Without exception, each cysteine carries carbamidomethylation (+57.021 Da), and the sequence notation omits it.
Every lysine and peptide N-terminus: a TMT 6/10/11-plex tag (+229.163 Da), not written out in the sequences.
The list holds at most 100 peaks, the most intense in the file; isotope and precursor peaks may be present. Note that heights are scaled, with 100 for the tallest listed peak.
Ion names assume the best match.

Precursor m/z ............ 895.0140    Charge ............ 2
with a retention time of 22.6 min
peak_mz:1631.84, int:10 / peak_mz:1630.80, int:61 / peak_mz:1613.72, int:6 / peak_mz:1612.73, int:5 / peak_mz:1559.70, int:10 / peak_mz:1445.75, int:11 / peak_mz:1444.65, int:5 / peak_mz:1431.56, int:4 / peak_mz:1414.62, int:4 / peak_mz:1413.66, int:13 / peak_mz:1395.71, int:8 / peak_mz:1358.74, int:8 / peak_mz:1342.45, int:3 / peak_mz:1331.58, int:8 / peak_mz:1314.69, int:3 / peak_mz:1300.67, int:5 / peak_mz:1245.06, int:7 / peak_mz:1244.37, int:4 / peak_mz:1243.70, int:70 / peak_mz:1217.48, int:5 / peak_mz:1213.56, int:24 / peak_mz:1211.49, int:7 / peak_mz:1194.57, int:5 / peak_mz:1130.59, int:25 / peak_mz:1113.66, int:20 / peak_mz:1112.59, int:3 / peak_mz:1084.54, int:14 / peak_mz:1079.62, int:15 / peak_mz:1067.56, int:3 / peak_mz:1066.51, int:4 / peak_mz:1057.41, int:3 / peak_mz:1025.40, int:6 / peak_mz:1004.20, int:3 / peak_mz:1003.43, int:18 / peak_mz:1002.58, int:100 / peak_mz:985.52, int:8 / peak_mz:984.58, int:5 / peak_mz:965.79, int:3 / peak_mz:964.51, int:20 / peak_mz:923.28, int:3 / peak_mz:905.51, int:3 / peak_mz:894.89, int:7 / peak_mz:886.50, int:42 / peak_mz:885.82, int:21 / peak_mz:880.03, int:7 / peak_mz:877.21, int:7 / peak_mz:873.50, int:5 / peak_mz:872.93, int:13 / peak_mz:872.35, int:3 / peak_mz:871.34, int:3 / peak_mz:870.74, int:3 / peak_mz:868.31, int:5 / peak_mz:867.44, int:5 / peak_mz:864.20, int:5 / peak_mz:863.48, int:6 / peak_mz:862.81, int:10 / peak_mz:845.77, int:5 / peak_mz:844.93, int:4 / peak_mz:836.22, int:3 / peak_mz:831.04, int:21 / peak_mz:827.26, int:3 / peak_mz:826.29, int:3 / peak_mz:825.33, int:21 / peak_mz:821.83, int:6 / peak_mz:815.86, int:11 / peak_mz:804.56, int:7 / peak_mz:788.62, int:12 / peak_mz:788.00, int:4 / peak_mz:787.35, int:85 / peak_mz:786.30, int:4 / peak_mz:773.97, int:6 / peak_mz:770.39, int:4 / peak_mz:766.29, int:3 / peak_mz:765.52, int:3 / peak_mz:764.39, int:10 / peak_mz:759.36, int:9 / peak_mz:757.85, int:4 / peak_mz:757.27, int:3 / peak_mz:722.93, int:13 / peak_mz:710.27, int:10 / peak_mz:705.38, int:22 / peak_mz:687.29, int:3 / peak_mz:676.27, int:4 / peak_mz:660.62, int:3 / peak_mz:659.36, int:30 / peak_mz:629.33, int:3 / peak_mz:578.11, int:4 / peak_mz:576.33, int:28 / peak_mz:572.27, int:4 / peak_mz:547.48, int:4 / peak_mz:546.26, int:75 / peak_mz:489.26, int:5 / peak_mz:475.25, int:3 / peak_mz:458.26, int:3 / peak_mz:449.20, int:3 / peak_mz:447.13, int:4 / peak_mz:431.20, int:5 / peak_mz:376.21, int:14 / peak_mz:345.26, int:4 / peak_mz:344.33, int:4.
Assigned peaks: 376.21 -> y1 +K, 489.26 -> y2 +L, 576.33 -> y3 +S, 705.38 -> y4 +E, 804.56 -> y5 +V, 905.51 -> y6 +T, 1002.58 -> y7 +P, 1130.59 -> y8 +Q, 1243.70 -> y9 +I, 1358.74 -> y10 +D, 1445.75 -> y11 +S, 431.20 -> b2 +NS, 546.26 -> b3 +D, 659.36 -> b4 +I, 787.35 -> b5 +Q, 1084.54 -> b8 +PTV, 1213.56 -> b9 +E, 1300.67 -> b10 +S, 1413.66 -> b11 +L, 687.29 -> y4-18, 984.58 -> y7-18, 1112.59 -> y8-18, 1113.66 -> y8-17, 770.39 -> b5-17, 867.44 -> b6-17, 1066.51 -> b8-18, 1395.71 -> b11-18, 759.36 -> a5, 885.82 -> parent-18^2, 1003.43 -> y7+i, 1414.62 -> b11+i
Interpretation: NSDIQPTVESLK (high)
Intensity explained: 56%
Bond coverage: 11 of 11
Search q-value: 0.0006

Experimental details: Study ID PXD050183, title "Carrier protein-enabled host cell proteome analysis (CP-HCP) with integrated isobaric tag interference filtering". Species: Escherichia coli. Experimental condition: strain: DH5-alpha; material: cell lysate digest; medium: LB broth. The digest was prepared with trypsin. Fragment spectra were generated by CID and measured on Orbitrap Fusion. Fragment m/z values are accurate only to about 0.5.